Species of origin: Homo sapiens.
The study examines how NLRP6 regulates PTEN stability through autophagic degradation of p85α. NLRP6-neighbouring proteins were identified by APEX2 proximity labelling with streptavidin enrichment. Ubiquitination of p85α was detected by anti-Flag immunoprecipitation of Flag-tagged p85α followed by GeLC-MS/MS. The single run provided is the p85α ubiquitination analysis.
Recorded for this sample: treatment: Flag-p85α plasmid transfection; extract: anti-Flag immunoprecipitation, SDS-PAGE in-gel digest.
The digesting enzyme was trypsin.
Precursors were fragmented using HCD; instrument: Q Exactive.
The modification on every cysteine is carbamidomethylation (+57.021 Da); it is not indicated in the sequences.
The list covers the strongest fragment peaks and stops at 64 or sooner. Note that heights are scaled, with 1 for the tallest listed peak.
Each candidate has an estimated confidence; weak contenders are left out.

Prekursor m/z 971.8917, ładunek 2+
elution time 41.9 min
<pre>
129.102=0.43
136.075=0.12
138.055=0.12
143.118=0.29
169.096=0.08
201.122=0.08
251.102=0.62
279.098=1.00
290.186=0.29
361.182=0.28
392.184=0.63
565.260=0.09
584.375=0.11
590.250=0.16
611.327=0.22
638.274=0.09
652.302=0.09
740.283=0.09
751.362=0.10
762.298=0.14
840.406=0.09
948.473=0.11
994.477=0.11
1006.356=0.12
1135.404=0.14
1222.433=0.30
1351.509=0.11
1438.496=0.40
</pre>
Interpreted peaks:
- 361.18: y3
- 590.25: y5
- 762.30: y7
- 1006.36: y9
- 1135.40: y10
- 1222.43: y11
- 1351.51: y12
- 1438.50: y13
- 279.10: b2
- 392.18: b3
- 251.10: a2
- 201.12: LS internal
- 136.08: immonium Y
Call: DYLLSESEDEGDNDGER
Certainty: high
Matched intensity: 64%; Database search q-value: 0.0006; Taxon: Homo sapiens; Neutral mass: 1941.769 Da; Stretches of unproven order: D1-Y2, D9-E10, G11-D12, N13-D14, G15-R17